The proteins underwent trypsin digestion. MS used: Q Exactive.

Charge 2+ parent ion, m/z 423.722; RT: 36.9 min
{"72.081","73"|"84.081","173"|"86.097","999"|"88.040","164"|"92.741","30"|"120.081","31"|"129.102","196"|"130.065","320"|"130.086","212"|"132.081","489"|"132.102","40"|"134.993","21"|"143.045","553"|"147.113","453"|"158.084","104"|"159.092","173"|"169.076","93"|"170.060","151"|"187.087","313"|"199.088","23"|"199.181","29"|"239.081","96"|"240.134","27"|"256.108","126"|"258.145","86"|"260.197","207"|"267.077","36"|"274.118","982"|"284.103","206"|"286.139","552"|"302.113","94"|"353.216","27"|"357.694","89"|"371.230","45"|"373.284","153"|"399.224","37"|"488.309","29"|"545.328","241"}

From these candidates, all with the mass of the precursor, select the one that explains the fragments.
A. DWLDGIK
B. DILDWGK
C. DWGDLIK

DWGDLIK, candidate C.

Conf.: 99%
Ion assignments:
immonium L/I	86.10
a2	274.12
internal-GDL	286.14
y1	147.11
y5	545.33
y1-NH3	130.09
y2	260.20
b2-H2O	284.10
y1-H2O	129.10
immonium W	159.09
immonium K-NH3	84.08
a1	88.04
y3	373.28
b2	302.11
y6-NH3^2	357.69
internal-GDLI	399.22
y4	488.31